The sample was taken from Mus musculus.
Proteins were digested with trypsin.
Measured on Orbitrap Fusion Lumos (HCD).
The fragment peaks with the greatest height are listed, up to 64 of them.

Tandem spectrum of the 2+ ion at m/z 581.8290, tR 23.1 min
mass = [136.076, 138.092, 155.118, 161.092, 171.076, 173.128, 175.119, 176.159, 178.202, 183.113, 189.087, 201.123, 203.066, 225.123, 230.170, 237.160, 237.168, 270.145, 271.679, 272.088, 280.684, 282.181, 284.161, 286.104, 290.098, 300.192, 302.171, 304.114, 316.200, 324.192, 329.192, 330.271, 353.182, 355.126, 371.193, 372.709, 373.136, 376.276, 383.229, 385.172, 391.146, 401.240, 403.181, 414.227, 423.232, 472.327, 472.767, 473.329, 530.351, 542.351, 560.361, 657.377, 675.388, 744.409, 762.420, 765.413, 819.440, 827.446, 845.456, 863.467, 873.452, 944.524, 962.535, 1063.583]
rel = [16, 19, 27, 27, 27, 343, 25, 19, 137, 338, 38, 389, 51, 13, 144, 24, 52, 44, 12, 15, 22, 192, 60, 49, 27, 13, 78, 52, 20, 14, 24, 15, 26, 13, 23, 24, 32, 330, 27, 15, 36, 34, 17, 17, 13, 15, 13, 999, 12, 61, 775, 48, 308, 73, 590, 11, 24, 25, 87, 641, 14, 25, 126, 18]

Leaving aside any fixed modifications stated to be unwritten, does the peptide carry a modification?
Yes - a TMT 6/10/11-plex tag on K9.

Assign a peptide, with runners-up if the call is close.
VTVTSDSPK[TMT6plex]
Confidence: confident
Next best: none

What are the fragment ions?
internal-TS-CO	161.092
internal-TS-H2O	171.076
a2	173.128
b2-H2O	183.113
internal-TS	189.087
b2	201.123
internal-SD	203.066
whole tag	230.170
internal-SDS-H2O	272.088
b3-H2O	282.181
internal-TVT-H2O	284.161
internal-TSD-H2O	286.104
internal-SDS	290.098
b3	300.192
internal-TVT	302.171
internal-TSD	304.114
y4-H2O(2+)	329.192
y5-H2O(2+)	372.709
y1	376.276
b4-H2O	383.229
internal-TSDS	391.146
b4	401.240
internal-VTSD	403.181
y6-H2O(2+)	423.232
y7-H2O(2+)	472.767
y2	473.329
y3-H2O	542.351
y3	560.361
y4-H2O	657.377
y4	675.388
y5-H2O	744.409
y5	762.420
y6-H2O	845.456
y6	863.467
y7-H2O	944.524
y7	962.535
y8	1063.583

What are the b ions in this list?
b2, b3 and b4.

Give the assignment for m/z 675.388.
m/z 675.388 corresponds to y4, i.e. the last 4 residues (DSPK), charge 1+.